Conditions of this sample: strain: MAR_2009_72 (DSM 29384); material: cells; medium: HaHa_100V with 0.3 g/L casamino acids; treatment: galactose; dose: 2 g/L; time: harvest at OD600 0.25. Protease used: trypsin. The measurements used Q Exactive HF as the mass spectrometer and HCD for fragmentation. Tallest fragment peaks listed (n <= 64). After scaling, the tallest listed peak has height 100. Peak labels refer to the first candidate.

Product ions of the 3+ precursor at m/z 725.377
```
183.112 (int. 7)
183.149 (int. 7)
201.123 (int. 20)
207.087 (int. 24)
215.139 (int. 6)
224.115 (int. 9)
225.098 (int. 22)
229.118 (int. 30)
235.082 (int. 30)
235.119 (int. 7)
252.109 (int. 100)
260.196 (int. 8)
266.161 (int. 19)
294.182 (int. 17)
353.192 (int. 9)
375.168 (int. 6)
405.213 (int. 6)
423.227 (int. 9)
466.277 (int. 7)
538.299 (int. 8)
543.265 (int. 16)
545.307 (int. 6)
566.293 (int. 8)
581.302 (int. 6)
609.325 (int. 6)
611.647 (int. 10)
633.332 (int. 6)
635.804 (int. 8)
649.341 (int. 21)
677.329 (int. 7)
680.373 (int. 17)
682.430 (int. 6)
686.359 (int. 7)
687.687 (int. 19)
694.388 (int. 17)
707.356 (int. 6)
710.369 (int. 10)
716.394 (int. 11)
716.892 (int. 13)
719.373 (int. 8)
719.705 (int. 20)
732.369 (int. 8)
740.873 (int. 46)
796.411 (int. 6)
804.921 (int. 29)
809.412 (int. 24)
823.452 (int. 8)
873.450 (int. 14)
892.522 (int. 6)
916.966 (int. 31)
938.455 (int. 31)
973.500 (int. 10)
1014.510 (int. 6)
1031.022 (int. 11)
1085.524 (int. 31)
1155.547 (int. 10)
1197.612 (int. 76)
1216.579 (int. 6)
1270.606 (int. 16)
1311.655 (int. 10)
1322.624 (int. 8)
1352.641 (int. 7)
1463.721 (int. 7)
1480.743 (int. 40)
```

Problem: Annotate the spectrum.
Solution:
- 423.227: y(3) +FEK
- 680.373: y(5) +TR
- 809.412: y(6) +E
- 405.213: y(6)^2
- 938.455: y(7) +E
- 1085.524: y(8) +F
- 543.265: y(8)^2
- 1270.606: y(10) +GQ
- 635.804: y(10)^2
- 1480.743: y(12) +PI
- 740.873: y(12)^2
- 804.921: y(13)^2 +K
- 873.450: y(14)^2 +H
- 916.966: y(15)^2 +S
- 611.647: y(15)^3
- 973.500: y(16)^2 +I
- 649.341: y(16)^3
- 1031.022: y(17)^2 +D
- 687.687: y(17)^3
- 229.118: b(2) +ID
- 566.293: b(5) +ISH
- 694.388: b(6) +K
- 545.307: b(10)^2
- 1014.510: b(17)^2
- 1463.721: y(12)-17
- 796.411: y(13)-17^2
- 201.123: a(2)
- 538.299: a(5)
- 719.373: precursor-18^3
- 719.705: precursor-17^3
- 207.087: int SH-18
- 225.098: int SH
- 266.161: int HK
- 353.192: int SHK
- 466.277: int ISHK

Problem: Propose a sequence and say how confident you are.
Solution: IDISHKPIGQFEETRFEK
Certainty: confident, 99%
Close rivals: none in contention